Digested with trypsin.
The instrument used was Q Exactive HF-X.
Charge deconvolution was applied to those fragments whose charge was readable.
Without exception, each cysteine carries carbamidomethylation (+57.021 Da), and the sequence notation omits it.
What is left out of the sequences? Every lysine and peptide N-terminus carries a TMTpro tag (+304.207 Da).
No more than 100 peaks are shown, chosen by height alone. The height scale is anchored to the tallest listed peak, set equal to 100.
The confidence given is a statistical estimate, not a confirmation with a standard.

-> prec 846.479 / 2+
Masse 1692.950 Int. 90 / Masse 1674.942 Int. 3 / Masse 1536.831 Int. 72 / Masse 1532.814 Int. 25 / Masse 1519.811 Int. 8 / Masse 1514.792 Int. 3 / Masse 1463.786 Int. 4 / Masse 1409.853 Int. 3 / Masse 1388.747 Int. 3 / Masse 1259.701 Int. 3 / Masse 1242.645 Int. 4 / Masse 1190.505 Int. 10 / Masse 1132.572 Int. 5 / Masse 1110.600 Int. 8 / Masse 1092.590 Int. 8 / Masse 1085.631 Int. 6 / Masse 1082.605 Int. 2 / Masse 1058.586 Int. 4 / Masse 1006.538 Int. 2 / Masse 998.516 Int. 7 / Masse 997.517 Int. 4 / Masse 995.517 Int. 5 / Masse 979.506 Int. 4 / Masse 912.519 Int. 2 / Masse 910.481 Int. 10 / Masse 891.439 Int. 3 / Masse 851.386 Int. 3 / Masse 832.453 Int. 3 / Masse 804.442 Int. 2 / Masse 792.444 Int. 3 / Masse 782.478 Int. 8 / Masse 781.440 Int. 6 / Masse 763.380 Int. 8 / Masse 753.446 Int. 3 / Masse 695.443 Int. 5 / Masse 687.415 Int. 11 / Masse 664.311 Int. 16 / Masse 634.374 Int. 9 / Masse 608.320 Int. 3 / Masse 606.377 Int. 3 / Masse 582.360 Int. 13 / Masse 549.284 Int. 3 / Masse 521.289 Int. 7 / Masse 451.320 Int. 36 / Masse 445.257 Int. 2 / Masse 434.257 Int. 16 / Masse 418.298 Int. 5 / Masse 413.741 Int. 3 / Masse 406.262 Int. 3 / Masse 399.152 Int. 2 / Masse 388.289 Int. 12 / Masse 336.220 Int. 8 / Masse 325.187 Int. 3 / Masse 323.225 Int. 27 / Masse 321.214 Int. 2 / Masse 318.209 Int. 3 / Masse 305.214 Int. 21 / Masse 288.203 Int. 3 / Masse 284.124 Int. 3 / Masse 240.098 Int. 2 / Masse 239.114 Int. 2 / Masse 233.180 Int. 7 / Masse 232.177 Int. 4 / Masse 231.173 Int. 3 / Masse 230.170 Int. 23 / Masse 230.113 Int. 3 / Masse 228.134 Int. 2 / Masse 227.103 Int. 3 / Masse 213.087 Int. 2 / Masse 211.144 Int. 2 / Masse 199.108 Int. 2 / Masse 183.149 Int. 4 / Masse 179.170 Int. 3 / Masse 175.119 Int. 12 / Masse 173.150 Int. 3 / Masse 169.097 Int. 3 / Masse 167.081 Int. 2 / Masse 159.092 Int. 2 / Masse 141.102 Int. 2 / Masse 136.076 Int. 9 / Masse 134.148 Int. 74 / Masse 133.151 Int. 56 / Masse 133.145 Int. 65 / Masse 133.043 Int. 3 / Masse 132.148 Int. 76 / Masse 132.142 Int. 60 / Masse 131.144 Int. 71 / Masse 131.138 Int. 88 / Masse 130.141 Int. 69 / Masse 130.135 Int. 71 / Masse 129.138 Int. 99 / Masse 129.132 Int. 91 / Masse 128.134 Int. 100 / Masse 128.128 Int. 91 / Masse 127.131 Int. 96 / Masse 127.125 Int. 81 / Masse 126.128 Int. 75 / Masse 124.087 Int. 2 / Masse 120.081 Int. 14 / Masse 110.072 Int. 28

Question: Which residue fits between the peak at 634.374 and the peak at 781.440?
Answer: The step is 147.066; phenylalanine (F) has residue mass 147.068 and matches it.

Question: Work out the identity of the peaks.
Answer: immonium F 120.081, reporter ion 126.128, reporter ion 127.125, reporter ion 127.131, reporter ion 128.128, reporter ion 128.134, reporter ion 129.132, reporter ion 129.138, reporter ion 130.135, reporter ion 130.141, reporter ion 131.138, reporter ion 131.144, reporter ion 132.142, reporter ion 132.148, reporter ion 133.145, reporter ion 133.151, reporter ion 134.148, whole tag 305.214, a1 406.262, b1 434.257, y1 451.320, b2 521.289, y2 582.360, a3 606.377, b3 634.374, y3 695.443, a4 753.446, b4 781.440, y4 782.478, b5 910.481, b6-H2O 979.506, b6 997.517, y6 1058.586, a7 1082.605, b7-H2O 1092.590, b7 1110.600

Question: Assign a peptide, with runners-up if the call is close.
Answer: ESLFESIMK - very strong, 99%

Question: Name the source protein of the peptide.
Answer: Phosphoribosylformylglycinamidine synthase (PFAS, A0A9F2RF17), residues 246 to 254.

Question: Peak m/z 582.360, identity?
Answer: The peak at m/z 582.360 belongs to y2, i.e. the last 2 residues (MK), charge 1+.

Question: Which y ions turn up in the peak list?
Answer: y1, y2, y3, y4 and y6.

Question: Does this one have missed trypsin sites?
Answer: No site was missed.